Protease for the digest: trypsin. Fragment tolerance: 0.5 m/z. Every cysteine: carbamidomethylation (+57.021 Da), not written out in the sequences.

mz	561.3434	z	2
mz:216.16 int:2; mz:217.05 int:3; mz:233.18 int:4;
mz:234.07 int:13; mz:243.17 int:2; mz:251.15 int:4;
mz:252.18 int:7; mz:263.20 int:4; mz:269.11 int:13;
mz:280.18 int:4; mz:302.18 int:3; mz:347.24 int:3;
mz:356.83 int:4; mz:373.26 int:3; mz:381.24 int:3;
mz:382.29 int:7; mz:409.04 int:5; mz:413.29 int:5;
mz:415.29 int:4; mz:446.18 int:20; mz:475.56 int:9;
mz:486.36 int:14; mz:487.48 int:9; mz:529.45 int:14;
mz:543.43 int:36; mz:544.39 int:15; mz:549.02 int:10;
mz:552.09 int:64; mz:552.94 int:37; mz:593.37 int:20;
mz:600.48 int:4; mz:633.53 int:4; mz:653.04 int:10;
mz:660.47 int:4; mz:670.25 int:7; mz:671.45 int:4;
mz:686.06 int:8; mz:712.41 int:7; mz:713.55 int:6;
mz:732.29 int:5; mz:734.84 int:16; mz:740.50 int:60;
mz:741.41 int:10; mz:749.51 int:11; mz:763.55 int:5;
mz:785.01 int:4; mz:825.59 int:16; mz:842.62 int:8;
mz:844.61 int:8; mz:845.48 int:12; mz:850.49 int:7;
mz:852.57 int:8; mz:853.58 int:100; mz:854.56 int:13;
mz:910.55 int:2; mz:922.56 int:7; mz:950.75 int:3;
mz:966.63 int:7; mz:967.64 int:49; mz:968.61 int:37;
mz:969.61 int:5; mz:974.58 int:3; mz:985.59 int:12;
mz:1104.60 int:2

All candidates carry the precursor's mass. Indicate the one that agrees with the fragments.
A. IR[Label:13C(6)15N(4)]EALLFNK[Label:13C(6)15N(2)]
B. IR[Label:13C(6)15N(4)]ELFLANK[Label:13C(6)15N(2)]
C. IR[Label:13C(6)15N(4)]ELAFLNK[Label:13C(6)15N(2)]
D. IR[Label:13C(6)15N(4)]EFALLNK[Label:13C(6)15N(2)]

It is C, IR[Label:13C(6)15N(4)]ELAFLNK[Label:13C(6)15N(2)]. Matched b and y ions per candidate: 10 for A, 9 for B, 13 for C and 10 for D.

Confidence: confident
Annotation: {"269.11": "y2", "382.29": "y3", "529.45": "y4", "600.48": "y5", "842.62": "y7", "280.18": "b2", "593.37": "b5", "740.50": "b6", "853.58": "b7", "967.64": "b8", "251.15": "y2-H2O", "263.20": "b2-NH3", "381.24": "a3", "825.59": "a7 or y7-NH3", "552.09": "precursor-H2O++", "741.41": "b6 isotope", "854.56": "b7 isotope", "968.61": "b8 isotope"}